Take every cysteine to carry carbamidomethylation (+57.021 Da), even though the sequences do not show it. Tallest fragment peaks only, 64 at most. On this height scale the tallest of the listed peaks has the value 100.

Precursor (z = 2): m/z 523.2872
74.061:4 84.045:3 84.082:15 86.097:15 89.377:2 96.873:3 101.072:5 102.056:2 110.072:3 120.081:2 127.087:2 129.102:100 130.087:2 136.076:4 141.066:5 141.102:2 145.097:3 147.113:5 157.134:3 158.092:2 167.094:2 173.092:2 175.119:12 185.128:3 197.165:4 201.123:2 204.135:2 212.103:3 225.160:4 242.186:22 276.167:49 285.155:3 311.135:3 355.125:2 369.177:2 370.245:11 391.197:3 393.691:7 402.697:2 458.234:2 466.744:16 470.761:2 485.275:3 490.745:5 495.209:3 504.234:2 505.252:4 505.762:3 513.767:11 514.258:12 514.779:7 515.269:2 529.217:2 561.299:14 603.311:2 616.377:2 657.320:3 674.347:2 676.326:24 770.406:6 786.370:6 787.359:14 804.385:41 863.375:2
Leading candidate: LKQN[+0.9840]GLDTR (confidence 99%)
Precursor error: +3.3 ppm
Explained intensity: 55%
Labelled peaks:
74.061 4 immonium T
84.045 3 immonium Q-17
84.082 15 immonium K-17
86.097 15 immonium L/I
89.377 2 none
96.873 3 none
101.072 5 immonium Q
102.056 2 none
110.072 3 none
120.081 2 none
127.087 2 none
129.102 100 none
130.087 2 none
136.076 4 none
141.066 5 none
141.102 2 none
145.097 3 none
147.113 5 none
157.134 3 none
158.092 2 y1-17
167.094 2 none
173.092 2 none
175.119 12 y1
185.128 3 none
197.165 4 none
201.123 2 none
204.135 2 none
212.103 3 none
225.160 4 b2-17
242.186 22 b2
276.167 49 y2
285.155 3 none
311.135 3 none
355.125 2 none
369.177 2 none
370.245 11 b3
391.197 3 y3
393.691 7 y7-18^2
402.697 2 y7^2
458.234 2 y8-17^2
466.744 16 y8^2
470.761 2 none
485.275 3 b4
490.745 5 none
495.209 3 none
504.234 2 none
505.252 4 none
505.762 3 none
513.767 11 none
514.258 12 none
514.779 7 none
515.269 2 none
529.217 2 none
561.299 14 y5
603.311 2 none
616.377 2 none
657.320 3 none
674.347 2 none
676.326 24 y6
770.406 6 b7
786.370 6 y7-18
787.359 14 y7-17
804.385 41 y7
863.375 2 none

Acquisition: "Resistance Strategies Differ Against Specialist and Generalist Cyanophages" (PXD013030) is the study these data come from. Sample details: organism: Synechococcus; treatment: cyanophage infection. Protease used: trypsin. Instrument = Q Exactive; fragmentation = HCD.